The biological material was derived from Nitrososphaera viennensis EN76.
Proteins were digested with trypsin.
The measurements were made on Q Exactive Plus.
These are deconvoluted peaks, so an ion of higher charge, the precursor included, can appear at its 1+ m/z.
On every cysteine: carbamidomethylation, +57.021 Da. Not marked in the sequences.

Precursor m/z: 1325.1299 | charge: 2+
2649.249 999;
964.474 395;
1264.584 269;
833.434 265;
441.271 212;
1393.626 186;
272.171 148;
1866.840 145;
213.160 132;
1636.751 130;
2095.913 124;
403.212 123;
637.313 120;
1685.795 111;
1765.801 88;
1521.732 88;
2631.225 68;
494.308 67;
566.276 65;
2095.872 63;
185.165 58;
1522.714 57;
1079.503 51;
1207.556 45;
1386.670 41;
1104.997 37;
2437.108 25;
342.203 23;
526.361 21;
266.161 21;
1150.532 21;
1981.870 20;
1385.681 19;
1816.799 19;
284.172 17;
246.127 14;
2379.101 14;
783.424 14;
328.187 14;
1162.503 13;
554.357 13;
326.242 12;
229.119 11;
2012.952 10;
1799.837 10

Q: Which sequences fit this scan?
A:
1) IVLDINDTEDKEGGADMPVAYMPR: very strong

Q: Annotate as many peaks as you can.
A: 185.165 is a(2) | 213.160 is b(2) | 229.119 is internal-LD | 272.171 is y(2) | 326.242 is b(3) | 328.187 is internal-VLD | 342.203 is internal-LDI | 403.212 is y(3) | 441.271 is b(4) | 526.361 is a(5) | 554.357 is b(5) | 566.276 is y(4) | 637.313 is y(5) | 783.424 is b(7) | 833.434 is y(7) | 964.474 is y(8) | 1079.503 is y(9) | 1104.997 is y(20)^2 | 1150.532 is y(10) | 1162.503 is y(21)^2 | 1207.556 is y(11) | 1264.584 is y(12) | 1385.681 is b(12) | 1393.626 is y(13) | 1521.732 is y(14) | 1636.751 is y(15) | 1685.795 is b(16) | 1765.801 is y(16) | 1866.840 is y(17) | 1981.870 is y(18) | 2012.952 is b(19) | 2095.913 is y(19) | 2437.108 is y(22) | 2649.249 is parent

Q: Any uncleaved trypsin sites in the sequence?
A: Missed cleavage count: 1; located after K11.